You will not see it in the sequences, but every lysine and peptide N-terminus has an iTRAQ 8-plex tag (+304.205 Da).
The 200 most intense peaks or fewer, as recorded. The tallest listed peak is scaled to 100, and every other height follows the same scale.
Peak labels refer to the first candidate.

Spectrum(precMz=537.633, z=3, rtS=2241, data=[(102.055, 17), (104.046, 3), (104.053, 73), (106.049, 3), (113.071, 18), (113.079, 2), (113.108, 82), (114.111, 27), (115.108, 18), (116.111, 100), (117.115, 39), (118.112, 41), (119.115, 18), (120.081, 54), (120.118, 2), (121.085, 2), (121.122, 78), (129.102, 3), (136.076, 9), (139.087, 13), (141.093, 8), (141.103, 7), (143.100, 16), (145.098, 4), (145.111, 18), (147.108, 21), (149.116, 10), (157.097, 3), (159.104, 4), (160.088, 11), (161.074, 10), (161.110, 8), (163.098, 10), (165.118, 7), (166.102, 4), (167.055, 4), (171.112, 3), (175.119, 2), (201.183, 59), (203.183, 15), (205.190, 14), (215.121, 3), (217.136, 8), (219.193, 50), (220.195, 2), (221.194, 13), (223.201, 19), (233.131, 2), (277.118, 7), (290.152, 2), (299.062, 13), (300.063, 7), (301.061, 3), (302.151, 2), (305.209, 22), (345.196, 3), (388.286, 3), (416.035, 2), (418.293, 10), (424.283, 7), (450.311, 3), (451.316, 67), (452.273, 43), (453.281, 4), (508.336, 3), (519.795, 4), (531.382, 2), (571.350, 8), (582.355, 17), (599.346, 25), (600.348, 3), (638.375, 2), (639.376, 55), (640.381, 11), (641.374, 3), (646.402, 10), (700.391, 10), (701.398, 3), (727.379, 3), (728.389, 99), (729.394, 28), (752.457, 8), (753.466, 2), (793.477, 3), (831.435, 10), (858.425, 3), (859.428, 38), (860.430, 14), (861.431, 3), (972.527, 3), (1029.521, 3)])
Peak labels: 102.055 is immonium E, 104.053 is immonium M, 113.108 is tag reporter, 114.111 is tag reporter, 115.108 is tag reporter, 116.111 is tag reporter, 117.115 is tag reporter, 118.112 is tag reporter, 119.115 is tag reporter, 120.118 is tag reporter, 121.122 is tag reporter, 171.112 is internal IG, 277.118 is internal FE, 302.151 is internal MIG, 305.209 is whole tag, 424.283 is a1, 451.316 is y1, 452.273 is b1, 453.281 is b1 M+1, 571.350 is a2, 582.355 is y2, 599.346 is b2, 600.348 is b2 M+1, 639.376 is y3, 640.381 is y3 M+1, 700.391 is a3, 701.398 is a3 M+1, 728.389 is b3, 729.394 is b3 M+1, 752.457 is y4, 753.466 is y4 M+1, 831.435 is a4, 859.428 is b4, 860.430 is b4 M+1, 861.431 is b4 M+2, 1029.521 is b6
Top hit: FFEMIGMK
Confidence: 99%
Modified residues: only the fixed ones | Monoisotopic mass: 1609.8822 Da | Source protein: Parvalbumin (A0A3Q1F343) | Residues: 34-41 | Taxon: Acanthochromis polyacanthus | Order not fixed by the main ion series: none

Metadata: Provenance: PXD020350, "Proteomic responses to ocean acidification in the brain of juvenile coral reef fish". The sample analysed here came from Acanthochromis polyacanthus. Experimental condition: material: whole brain; time: juvenile, 5 weeks old; extract: protein, tryptic peptides, SCX fractionated; mixed channels: control and elevated CO2 (short-term, long-term, inter-generational) for sensitive and tolerant parental phenotypes. Proteins were cut into peptides with trypsin. Tandem mass spectra were obtained on Q Exactive HF.